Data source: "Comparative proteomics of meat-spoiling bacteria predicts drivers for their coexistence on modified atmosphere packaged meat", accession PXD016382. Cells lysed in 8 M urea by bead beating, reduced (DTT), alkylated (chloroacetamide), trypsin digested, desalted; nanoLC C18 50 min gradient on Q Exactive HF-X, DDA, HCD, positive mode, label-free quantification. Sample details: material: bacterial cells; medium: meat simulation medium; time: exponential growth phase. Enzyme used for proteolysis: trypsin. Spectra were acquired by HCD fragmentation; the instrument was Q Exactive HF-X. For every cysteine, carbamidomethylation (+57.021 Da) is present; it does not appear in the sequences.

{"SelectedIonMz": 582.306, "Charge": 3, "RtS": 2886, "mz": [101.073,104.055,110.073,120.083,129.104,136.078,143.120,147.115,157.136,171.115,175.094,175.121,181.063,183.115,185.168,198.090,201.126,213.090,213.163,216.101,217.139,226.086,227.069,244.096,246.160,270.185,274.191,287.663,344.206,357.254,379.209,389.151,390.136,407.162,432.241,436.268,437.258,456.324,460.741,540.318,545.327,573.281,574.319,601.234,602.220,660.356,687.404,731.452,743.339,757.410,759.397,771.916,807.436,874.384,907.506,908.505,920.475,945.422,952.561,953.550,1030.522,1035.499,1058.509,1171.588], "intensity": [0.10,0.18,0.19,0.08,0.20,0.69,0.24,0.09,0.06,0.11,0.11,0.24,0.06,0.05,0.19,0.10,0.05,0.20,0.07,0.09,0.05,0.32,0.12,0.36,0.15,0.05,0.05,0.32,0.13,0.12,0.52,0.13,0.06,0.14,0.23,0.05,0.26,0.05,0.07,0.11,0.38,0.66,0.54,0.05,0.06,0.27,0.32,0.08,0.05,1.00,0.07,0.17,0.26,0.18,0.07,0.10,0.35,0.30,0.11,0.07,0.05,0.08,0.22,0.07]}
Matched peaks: 136.078 (imm Y); 574.319 (y4); 287.663 (y4^2); 687.404 (y5); 945.422 (b9); 437.258 (y3); 807.436 (y14^2); 175.121 (y1); 1058.509 (b10); 110.073 (imm H); 874.384 (b8); 104.055 (imm M); 771.916 (y13^2); 344.206 (y5^2); 175.094 (a2); 1171.588 (b11); 436.268 (y7^2); 274.191 (y2)
Peptide: MAGDRLDDAIIHYVR
Reliability: near certain, 99%
Next best: none
Molecular formula: C75H121N23O23S
Calculated monoisotopic mass: 1743.8726 Da
Explained intensity: 36%
Bonds covered: 9 of 14
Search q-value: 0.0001
Order not shown by the fragments: G3-D8
Likely also present: QDYPDLWAR, 2+, precursor 582.29. Ions: 244.096 (b2); 246.160 (y2); 407.162 (b3); 432.241 (y3); 545.327 (y4); 660.356 (y5); 757.410 (y6); 920.475 (y7); 1035.499 (y8)